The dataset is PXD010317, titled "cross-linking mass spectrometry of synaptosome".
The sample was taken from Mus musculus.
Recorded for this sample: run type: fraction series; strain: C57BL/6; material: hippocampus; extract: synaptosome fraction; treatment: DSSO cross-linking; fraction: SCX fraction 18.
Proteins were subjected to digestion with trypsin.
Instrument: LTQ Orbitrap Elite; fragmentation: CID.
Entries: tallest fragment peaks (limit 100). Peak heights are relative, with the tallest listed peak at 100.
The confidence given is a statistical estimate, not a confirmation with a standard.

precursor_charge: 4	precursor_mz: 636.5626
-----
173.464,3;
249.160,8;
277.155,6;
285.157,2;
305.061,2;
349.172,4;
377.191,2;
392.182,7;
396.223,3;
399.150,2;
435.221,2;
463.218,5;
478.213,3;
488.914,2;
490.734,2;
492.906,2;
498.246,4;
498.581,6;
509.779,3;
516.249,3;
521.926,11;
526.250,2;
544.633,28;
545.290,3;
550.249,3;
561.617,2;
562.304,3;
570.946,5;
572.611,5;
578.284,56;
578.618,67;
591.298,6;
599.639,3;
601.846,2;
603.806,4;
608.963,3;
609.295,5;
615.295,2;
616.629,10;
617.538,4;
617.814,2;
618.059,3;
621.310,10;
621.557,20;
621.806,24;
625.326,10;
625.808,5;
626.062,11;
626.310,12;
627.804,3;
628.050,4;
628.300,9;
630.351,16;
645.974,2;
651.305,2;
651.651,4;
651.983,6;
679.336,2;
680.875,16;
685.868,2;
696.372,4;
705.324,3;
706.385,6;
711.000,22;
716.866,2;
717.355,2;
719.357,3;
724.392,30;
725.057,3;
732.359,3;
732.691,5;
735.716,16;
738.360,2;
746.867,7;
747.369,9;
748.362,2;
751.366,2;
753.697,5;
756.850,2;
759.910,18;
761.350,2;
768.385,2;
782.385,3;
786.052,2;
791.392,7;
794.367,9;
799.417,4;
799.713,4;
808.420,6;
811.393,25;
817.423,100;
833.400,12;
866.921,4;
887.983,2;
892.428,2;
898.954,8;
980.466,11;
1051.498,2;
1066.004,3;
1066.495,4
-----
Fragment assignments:
349.172 y3 +SDK
478.213 y4 +E
591.298 y5 +L
719.357 y6 +Q
833.400 y7 +N
980.466 y8 +F
490.734 y8(2+)
1051.498 y9 +A
526.250 y9(2+)
866.921 y14(2+)
578.284 y14(3+)
616.629 y15(3+) +D
1066.004 y18(2+) +PGE
711.000 y18(3+)
753.697 y19(3+) +K
791.392 y20(3+) +L
285.157 b2 +[Carbamyl]-QL
696.372 b6
811.393 b7 +D
746.867 b12(2+)
498.246 b12(3+)
782.385 b13(2+) +A
521.926 b13(3+)
570.946 b14(3+) +F
608.963 b15(3+) +N
651.651 b16(3+) +Q
732.359 b18(3+) +LE
799.713 b20(3+) +SD
396.223 b3-17
679.336 b6-17
794.367 b7-17
738.360 b12-17(2+)
399.150 internal-PGED
498.581 b12(3+) M+1
578.618 y14(3+) M+1
609.295 b15(3+) M+1
651.983 b16(3+) M+1
732.691 b18(3+) M+1
747.369 b12(2+) M+1
Interpretation: [Carbamyl]-QLKPGEDPYRQHAFNQLESDK, moderate, 75%; something else, very weak, 25%
Precursor neutral mass: 2542.221 Da